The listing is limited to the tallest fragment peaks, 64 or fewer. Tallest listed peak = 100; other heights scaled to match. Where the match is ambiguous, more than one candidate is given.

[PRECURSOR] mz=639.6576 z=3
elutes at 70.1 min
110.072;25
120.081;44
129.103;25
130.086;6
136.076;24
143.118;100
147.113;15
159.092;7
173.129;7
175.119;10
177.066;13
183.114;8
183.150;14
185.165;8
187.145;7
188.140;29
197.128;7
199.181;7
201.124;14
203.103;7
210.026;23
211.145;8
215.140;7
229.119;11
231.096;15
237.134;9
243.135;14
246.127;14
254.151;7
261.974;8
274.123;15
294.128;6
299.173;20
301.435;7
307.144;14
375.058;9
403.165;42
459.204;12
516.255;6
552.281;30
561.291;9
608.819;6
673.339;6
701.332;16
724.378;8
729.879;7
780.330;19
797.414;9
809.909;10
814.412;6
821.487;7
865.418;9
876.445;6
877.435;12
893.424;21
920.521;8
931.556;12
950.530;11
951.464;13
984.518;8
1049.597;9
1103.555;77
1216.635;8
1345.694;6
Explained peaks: 129.103 y1-H2O, 130.086 y1-NH3, 143.118 a1, 147.113 y1, 173.129 internal LS-CO, 183.114 internal LS-H2O, 183.150 internal IP-CO, 201.124 internal LS, 211.145 internal IP, 215.140 internal LE-CO, 243.135 internal LE, 246.127 internal C[+57.0215]L-CO, 274.123 internal C[+57.0215]L, 299.173 b2, 307.144 y2, 403.165 internal C[+57.0215]LE, 459.204 b3, 552.281 y9++, 608.819 y10++, 673.339 y11++, 701.332 b5, 729.879 y12++, 780.330 y6, 797.414 b13-NH3++, 809.909 y13++, 814.412 b6, 865.418 y14-NH3++, 893.424 y7, 1103.555 y9, 1216.635 y10, 1345.694 y11
Hits:
* [+57.0215]-LQC[+57.0215]LEIPILSDRDC[+57.0215]K (confidence 70%)

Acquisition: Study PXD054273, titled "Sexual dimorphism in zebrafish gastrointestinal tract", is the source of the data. The sample analysed here came from Danio rerio. Sample details: material: gastrointestinal tract. The enzyme used for digestion was trypsin. MS instrument: Q Exactive HF | fragmentation: HCD.